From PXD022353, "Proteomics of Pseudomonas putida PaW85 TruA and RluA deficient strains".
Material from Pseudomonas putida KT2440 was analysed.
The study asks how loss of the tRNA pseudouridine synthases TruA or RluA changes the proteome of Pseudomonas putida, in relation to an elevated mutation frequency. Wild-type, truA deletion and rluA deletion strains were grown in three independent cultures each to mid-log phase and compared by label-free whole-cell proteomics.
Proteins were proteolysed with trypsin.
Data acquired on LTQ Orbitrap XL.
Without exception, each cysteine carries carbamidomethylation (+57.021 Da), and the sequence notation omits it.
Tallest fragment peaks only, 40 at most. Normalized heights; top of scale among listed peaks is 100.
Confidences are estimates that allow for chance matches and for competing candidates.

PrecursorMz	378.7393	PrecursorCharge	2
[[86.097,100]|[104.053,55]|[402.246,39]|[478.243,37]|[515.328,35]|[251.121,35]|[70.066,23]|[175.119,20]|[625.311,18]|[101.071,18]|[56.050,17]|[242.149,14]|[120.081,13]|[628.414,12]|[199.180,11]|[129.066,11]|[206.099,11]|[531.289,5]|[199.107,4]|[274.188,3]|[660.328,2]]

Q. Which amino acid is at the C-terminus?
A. That is arginine (R).

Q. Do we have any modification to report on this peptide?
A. Modifications to report: none.

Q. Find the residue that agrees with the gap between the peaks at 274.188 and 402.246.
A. Gap 128.058: glutamine (Q), residue mass 128.059.

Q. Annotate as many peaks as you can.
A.
175.119  y1 +R
274.188  y2 +V
402.246  y3 +Q
515.328  y4 +I
628.414  y5 +L
129.066  b2 +GA
242.149  b3 +L
101.071  a2
86.097  imm. L/I

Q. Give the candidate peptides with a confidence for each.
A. GALIQVR (prob. 0.95)

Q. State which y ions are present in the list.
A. y1, y2, y3, y4 and y5.

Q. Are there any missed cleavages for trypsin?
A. No, none.